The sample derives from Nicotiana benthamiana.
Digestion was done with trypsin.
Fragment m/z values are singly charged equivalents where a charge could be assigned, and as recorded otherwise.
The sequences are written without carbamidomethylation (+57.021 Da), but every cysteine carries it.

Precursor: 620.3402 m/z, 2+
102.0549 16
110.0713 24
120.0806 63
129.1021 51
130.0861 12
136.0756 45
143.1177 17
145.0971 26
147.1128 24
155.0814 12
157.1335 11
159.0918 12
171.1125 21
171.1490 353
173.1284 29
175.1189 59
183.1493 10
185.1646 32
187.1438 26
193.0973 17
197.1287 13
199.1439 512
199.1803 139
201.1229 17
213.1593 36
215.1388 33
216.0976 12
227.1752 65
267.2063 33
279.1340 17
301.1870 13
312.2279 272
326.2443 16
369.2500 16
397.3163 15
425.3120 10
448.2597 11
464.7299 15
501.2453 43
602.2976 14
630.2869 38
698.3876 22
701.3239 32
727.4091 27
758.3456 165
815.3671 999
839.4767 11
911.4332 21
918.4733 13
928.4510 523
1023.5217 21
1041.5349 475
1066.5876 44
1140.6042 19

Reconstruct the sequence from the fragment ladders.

The precursor ion (m/z 620.3402, charge 2+) has a neutral mass of 1238.666 Da.

Series: y; read from: C-terminus; start: water plus a proton (19.018):
y1 175.1189: +156.1011 = R
y3 501.2453: +326.1264 = a mass that would fit Y + Y
y4 630.2869: +129.0416 = E
y5 701.3239: +71.0370 = A
y6 758.3456: +57.0217 = G
y7 815.3671: +57.0215 = G
y8 928.4510: +113.0839 = L/I
y9 1041.5349: +113.0839 = L/I
y10 1140.6042: +99.0693 = V
Remainder from the last y ion to MH+: 99.07 = V

b series, N-terminal end first, starting from the mass of a proton (1.007):
b2 199.1439: +198.1366 = a mass that would fit V + V
b3 312.2279: +113.0840 = L/I
b4 425.3120: +113.0841 = L/I

Reading, N- to C-terminus: VVLLGGAE<326.1264>R (unresolved stretches are given as masses). Each L may be isoleucine.

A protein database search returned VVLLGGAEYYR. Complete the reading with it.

The gap of 326.1264 is YY, calculated 326.127.
The peptide's calculated mass is 1238.666 Da.

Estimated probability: 99%
Fragment ions: 175.1189 -> y1, 501.2453 -> y3, 630.2869 -> y4, 701.3239 -> y5, 758.3456 -> y6, 815.3671 -> y7, 928.4510 -> y8, 464.7299 -> y8++, 1041.5349 -> y9, 1140.6042 -> y10, 199.1439 -> b2, 312.2279 -> b3, 425.3120 -> b4, 911.4332 -> y8-NH3, 1023.5217 -> y9-H2O, 171.1490 -> a2, 397.3163 -> a4, 143.1177 -> int LG-CO, 171.1125 -> int LG, 185.1646 -> int VL-CO, 199.1803 -> int LL-CO, 213.1593 -> int VL, 227.1752 -> int LL, 326.2443 -> int VLL, 102.0549 -> immonium E, 136.0756 -> immonium Y